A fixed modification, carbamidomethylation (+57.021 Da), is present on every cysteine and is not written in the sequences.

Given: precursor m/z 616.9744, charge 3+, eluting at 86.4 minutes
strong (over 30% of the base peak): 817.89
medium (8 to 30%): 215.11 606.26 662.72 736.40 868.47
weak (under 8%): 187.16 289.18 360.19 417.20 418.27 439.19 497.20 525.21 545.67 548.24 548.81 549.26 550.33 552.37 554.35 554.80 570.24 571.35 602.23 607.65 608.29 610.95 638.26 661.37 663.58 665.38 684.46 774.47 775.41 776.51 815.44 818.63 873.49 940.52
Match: ITYFLDRPDVMSTYK
Confidence in the match: confident, 99%
Modified residues: none
Elemental formula: C85H129N19O25S
Calculated monoisotopic mass: 1847.9128 Da
Matched intensity: 64%
Bond coverage: 7 of 14
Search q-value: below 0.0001
From protein: Aminopeptidase N (AB1Y20_007280, A0AB34IX24)
Protein positions: 163-177
Organism: Prymnesium parvum
Stretches of unproven order: P8-K15
Fragment annotation: 187.16 = a2+; 215.11 = b2+; 525.21 = b4+; 548.81 = y9++; 606.26 = y10++; 638.26 = b5+; 662.72 = y11++; 736.40 = y12++; 817.89 = y13++; 868.47 = y14++; 940.52 = y8+

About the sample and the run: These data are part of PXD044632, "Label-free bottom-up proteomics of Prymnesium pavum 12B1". The sample was obtained from Prymnesium parvum. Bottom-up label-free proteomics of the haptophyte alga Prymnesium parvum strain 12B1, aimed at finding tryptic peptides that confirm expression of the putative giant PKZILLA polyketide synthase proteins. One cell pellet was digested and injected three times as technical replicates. Conditions of this sample: strain: 12B1; material: lyophilized cell pellet; extract: tryptic peptides (urea/SDS lysate). Protein cleavage by trypsin. MS instrument: Orbitrap Fusion | fragmentation: CID. Expect fragment mass errors of up to 0.5 m/z.